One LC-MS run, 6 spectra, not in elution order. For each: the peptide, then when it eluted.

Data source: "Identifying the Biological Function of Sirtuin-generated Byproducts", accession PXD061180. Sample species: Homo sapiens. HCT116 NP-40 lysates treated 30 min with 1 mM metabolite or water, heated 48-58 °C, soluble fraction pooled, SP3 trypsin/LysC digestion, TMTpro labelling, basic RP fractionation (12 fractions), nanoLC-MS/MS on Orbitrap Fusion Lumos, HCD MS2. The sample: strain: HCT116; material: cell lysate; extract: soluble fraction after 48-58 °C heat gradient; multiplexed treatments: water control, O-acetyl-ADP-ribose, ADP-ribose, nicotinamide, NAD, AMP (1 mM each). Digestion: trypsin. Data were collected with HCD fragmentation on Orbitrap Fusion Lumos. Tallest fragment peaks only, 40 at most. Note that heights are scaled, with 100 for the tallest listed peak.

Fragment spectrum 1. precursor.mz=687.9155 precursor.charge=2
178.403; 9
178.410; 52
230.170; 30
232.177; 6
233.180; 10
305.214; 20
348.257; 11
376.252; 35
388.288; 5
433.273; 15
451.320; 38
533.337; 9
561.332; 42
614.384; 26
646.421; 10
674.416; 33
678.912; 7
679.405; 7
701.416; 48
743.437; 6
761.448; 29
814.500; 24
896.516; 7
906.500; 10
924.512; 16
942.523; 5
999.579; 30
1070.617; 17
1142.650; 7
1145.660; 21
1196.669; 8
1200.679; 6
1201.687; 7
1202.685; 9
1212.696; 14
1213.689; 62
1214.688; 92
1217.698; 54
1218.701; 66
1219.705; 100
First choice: [TMTpro]-AGQLSYK[TMTpro]
Confidence: 99%
Runners-up: none close
Annotation:
y3	701.42
b3	561.33
y1	451.32
b1	376.25
b4	674.42
y6	999.58
b5	761.45
y2	614.38
y4	814.50
cleaved tag	305.21
b6	924.51
b2	433.27
a1	348.26
a4	646.42
b6-H2O	906.50
a3	533.34
precursor-NH3(2+)	679.41
a6	896.52
precursor-H2O(2+)	678.91
b5-H2O	743.44
Retention time: 18.2 min

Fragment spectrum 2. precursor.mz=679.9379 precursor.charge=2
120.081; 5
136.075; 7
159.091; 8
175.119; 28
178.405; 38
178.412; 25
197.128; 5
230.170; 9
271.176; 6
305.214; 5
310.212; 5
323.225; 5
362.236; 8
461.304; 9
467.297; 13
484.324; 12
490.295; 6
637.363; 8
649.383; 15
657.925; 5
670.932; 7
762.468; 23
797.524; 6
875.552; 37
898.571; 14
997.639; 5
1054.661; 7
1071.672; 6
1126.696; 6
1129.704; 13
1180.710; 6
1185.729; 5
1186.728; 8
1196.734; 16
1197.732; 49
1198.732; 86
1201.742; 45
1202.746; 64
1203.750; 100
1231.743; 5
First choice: [TMTpro]-GVTSILPVLR
Confidence: 99%
Runners-up: none close
Annotation:
b6	875.55
y1	175.12
b5	762.47
b4	649.38
y8	898.57
y4-NH3	467.30
y4	484.32
b2	461.30
b1	362.24
precursor-H2O(2+)	670.93
y7	797.52
y2-NH3	271.18
b8	1071.67
y9	997.64
LPV internal	310.21
cleaved tag	305.21
Retention time: 80.9 min

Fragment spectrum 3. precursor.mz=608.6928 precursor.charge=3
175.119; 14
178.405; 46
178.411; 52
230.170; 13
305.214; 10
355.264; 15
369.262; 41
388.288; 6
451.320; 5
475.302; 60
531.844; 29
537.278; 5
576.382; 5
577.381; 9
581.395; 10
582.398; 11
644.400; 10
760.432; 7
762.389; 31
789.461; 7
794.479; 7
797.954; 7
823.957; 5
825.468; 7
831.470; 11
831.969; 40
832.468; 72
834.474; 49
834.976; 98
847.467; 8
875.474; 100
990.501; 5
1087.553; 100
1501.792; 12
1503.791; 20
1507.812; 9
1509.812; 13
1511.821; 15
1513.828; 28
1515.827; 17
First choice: [TMTpro]-K[TMTpro]PDLPQTNFR
Confidence: 99%
Runners-up: none close
Annotation:
y9	1087.55
y7	875.47
b3(2+)	475.30
b1(2+)	369.26
y6	762.39
b4(2+)	531.84
y1	175.12
b6(2+)	644.40
cleaved tag	305.21
y4	537.28
y8	990.50
Retention time: 26.3 min

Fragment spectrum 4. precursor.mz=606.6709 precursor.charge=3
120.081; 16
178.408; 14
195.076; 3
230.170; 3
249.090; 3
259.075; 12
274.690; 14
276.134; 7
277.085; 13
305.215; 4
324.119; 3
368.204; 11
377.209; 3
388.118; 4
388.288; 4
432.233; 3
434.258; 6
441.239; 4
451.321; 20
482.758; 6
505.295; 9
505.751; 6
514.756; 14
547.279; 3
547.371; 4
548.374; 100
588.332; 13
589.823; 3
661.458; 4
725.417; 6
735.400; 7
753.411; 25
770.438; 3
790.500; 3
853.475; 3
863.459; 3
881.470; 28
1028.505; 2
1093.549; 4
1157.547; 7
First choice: [TMTpro]-EATFQM[Oxidation]ELPK[TMTpro]
Confidence: 99%
Runners-up: none close
Annotation:
y2	548.37
b5	881.47
b4	753.41
y1	451.32
immonium F	120.08
y2(2+)	274.69
M[Oxidation]E internal	277.09
b3-H2O	588.33
M[Oxidation]E-H2O internal	259.08
b2	505.30
b4-H2O	735.40
b7	1157.55
FQ internal	276.13
a4	725.42
b1	434.26
y3	661.46
cleaved tag	305.22
b7-CH4SO	1093.55
M[Oxidation]E-CO internal	249.09
a5	853.48
y4	790.50
b5-H2O	863.46
b6	1028.51
Retention time: 38.4 min

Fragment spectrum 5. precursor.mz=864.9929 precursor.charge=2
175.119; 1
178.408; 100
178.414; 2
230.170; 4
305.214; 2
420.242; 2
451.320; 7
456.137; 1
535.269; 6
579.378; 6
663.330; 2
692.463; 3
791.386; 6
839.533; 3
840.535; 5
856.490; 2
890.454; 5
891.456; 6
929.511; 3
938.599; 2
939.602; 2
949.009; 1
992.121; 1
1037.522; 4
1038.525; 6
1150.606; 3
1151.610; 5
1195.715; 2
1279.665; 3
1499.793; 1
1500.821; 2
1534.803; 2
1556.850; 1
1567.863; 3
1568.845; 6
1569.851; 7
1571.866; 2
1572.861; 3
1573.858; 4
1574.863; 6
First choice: [TMTpro]-DDQQVFIQK[TMTpro]
Confidence: 99%
Runners-up: none close
Annotation:
y1	451.32
y2	579.38
b4	791.39
b2	535.27
b7 iso1	1151.61
b5	890.45
b6	1037.52
b7	1150.61
y3	692.46
y4	839.53
b1	420.24
cleaved tag	305.21
y5 iso1	939.60
y5	938.60
b3	663.33
Retention time: 30.7 min

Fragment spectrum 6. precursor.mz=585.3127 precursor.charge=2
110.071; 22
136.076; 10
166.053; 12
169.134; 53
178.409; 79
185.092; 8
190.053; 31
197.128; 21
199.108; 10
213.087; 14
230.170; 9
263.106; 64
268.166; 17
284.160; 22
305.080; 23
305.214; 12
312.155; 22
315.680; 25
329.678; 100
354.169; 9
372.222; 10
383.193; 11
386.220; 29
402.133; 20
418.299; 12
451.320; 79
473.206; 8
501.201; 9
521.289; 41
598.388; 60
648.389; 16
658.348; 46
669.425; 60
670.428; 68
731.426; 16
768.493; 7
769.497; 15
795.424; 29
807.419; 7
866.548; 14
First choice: [Acetyl]-M[Oxidation]DPVAFK[TMTpro]
Confidence: 99%
Runners-up: none close
Annotation:
y1	451.32
y3	669.43
y2	598.39
b1	190.05
b2	305.08
DPV internal	312.16
b3	402.13
PVA internal	268.17
cleaved tag	305.21
DPVA internal	383.19
b4	501.20
a4	473.21
y4	768.49
Retention time: 34.1 min